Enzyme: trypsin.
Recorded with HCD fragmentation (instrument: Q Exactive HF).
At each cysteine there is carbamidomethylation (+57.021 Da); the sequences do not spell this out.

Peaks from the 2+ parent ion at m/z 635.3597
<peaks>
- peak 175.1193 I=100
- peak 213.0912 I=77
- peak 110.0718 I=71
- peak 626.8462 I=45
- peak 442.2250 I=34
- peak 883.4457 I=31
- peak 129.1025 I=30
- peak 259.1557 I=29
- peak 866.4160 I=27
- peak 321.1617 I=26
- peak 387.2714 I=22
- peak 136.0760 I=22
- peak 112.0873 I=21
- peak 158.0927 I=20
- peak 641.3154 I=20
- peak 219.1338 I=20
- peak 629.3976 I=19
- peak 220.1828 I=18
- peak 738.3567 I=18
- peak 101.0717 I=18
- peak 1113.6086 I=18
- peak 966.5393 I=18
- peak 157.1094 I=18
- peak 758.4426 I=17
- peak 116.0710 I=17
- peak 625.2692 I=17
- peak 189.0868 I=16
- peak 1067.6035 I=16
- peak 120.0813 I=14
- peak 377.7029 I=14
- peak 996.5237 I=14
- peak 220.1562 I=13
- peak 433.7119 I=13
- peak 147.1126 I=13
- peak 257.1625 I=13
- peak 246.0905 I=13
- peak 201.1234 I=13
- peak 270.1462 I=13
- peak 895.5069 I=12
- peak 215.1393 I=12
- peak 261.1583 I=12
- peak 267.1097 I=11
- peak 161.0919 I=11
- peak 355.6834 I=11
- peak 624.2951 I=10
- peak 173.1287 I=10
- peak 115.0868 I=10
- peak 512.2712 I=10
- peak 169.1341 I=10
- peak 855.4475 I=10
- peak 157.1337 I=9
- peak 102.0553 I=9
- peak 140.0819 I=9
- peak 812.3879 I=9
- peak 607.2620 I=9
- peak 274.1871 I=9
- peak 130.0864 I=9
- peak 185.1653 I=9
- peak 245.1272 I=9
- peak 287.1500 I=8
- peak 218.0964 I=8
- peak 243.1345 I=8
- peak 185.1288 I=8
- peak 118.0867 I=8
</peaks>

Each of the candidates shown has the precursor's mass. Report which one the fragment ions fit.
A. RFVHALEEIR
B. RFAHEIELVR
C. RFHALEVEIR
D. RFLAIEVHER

B
b and y ions matched in the spectrum: 3 for A, 15 for B, 6 for C and 3 for D.

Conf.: very high
Explained peaks:
175.12  y1
274.19  y2
387.27  y3
629.40  y5
758.44  y6
895.51  y7
966.54  y8
1113.61  y9
512.27  b4
641.32  b5
321.16  b5^2+
377.70  b6^2+
883.45  b7
442.23  b7^2+
996.52  b8
157.11  y1-H2O
158.09  y1-NH3
257.16  y2-NH3
287.15  b2-NH3
624.30  b5-NH3
866.42  b7-NH3
433.71  b7-NH3^2+
855.45  a7
626.85  precursor-NH3^2+
215.14  int. EI-CO
243.13  int. EI
267.11  int. HE
102.06  imm E
110.07  imm H
112.09  imm R-NH3
120.08  imm F